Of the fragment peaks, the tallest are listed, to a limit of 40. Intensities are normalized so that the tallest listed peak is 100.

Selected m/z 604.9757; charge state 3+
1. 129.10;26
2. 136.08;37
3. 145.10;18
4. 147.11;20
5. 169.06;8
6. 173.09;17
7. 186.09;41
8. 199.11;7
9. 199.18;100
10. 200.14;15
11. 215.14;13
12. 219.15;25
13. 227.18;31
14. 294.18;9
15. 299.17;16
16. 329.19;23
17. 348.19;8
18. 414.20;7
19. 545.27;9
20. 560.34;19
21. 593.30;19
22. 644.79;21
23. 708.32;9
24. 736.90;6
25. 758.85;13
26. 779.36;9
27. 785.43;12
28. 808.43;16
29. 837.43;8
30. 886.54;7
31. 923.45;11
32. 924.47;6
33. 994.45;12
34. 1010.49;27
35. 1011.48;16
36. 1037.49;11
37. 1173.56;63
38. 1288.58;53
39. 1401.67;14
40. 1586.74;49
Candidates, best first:
1. LLANIDYSDSKGNQFK (prob. 99%)
Modifications: none | Calculated monoisotopic mass: 1811.9054 Da | Error: -0.1 ppm | Backbone bonds with an ion: 10 of 15 | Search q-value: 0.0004 | Source protein: Uncharacterized protein (SAMN05444388_110103, A0A1M5SR55) | Protein positions: 103-118 | Species: Flavobacterium johnsoniae | Measured neutral mass: 1811.905 Da | Residues whose order the peaks leave open: A3-N4, S10-K11, G12-Q14
Interpreted peaks: 129.10 is y1-H2O, 136.08 is imm Y, 147.11 is y1, 186.09 is int AN, 199.18 is a2, 227.18 is b2, 294.18 is y2, 299.17 is int LAN, 414.20 is int ANID, 593.30 is y5, 644.79 is y11++, 785.43 is b7-H2O, 808.43 is y7, 923.45 is y8, 1010.49 is y9, 1173.56 is y10, 1288.58 is y11, 1401.67 is y12, 1586.74 is y14

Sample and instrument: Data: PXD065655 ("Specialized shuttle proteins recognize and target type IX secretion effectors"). Source species: Flavobacterium johnsoniae. Experimental condition: strain: CJ1827 (streptomycin-resistant derivative of ATCC 17061); material: cell lysate; medium: Casitone Yeast Extract (CYE); extract: anti-GFP co-immunoprecipitation after DSSO cross-linking. Protease for the digest: trypsin. Instrument: Q Exactive Plus. The peak lists were processed by MaxQuant, which moves fragments of known charge to their 1+ m/z.